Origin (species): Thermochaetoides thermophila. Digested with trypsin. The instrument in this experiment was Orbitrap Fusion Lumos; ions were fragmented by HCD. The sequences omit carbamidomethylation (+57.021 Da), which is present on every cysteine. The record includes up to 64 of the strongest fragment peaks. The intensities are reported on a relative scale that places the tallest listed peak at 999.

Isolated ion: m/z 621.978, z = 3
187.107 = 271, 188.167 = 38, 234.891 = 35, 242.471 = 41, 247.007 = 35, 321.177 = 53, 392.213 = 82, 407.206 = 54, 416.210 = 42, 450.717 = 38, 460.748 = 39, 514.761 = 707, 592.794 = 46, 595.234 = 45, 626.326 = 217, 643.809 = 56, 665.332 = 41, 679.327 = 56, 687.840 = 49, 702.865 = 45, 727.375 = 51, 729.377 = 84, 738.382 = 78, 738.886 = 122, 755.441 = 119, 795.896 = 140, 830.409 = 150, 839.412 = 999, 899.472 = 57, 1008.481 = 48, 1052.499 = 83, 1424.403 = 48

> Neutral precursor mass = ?
In daltons, 1862.912, from (m/z − 1.00728) × 3.

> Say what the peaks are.
y3 +SSK (321.177), y4 +A (392.213), y6 +PH (626.326), y7 +T (727.375), y13 2+ (702.865), y14 2+ +A (738.382), y15 2+ +D (795.896), y16 2+ +S (839.412), b2 +SV (187.107), y14-H2O 2+ (729.377), y16-H2O 2+ (830.409), int. TPHA (407.206), y14 2+ M+1 (738.886)

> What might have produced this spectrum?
{"SVSDATRFTATTPHASSK": "99%"}

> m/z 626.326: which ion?
The signal at m/z 626.326 is annotated y6: the last 6 residues (PHASSK), charge 1+.

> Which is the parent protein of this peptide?
Cytochrome oxidase c assembly-domain-containing protein (CTHT_0044980, G0S990, Chaetomium thermophilum), residues 17 to 34.